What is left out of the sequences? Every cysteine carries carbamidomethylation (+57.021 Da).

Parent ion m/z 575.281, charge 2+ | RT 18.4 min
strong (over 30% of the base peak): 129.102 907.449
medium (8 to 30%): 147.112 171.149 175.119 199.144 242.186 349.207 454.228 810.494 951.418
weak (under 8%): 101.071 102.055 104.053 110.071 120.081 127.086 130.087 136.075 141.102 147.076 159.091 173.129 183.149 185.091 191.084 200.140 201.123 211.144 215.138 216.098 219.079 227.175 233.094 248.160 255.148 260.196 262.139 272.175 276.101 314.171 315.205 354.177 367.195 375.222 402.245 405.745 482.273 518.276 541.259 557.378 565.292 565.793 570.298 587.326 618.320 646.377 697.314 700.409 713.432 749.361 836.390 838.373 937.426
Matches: {"VVDSMTDNLR": "almost certain, 99%"}
Modified residues: none
Elemental formula: C46H80N14O18S
Backbone bonds with an ion: 6 of 9
Residues whose order the peaks leave open: T6-D7, N8-L9
Fragment annotation:
mz,ion
175.119,y1 +R
402.245,y3 +NL
618.320,y5 +TD
749.361,y6 +M
836.390,y7 +S
951.418,y8 +D
199.144,b2 +VV
314.171,b3 +D
171.149,a2
104.053,immonium M

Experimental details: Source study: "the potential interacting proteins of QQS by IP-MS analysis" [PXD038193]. Organism: Arabidopsis thaliana. enzyme=trypsin. Instrument used: LTQ. Fragmentation used: HCD.